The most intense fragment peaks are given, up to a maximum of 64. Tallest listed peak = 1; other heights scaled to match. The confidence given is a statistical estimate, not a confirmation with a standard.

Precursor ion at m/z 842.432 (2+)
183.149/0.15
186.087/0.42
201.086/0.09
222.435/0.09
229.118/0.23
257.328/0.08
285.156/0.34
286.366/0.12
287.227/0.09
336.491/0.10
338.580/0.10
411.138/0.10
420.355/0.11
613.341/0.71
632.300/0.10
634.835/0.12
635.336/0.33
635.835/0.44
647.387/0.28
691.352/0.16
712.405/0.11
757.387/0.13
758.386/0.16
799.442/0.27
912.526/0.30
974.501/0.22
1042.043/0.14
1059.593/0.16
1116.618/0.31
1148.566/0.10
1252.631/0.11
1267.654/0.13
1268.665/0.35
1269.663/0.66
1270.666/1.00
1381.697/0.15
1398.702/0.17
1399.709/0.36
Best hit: GNGPNQGFLSVPNVQR (highly likely, 90%)
Modifications: none
Formula: C72H114N24O23
Monoisotopic mass: 1682.8489 Da
Matched intensity: 22%
Bonds covered: 7 of 15
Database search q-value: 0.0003
Protein: Calcium-transporting ATPase (CTHT_0042900, G0SAN4)
Taxon: Chaetomium thermophilum
Stretches of unproven order: G1-Q6, P12-V14, Q15-R16
Marked peaks:
613.341	y5
1116.618	y10
912.526	y8
799.442	y7
1059.593	y9
1381.697	b14
712.405	y6

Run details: Organism(s): Thermochaetoides thermophila. The sample: material: purified mitochondrial complex I. Protease: trypsin. Tandem mass spectra were obtained on Orbitrap Fusion Lumos by means of HCD fragmentation.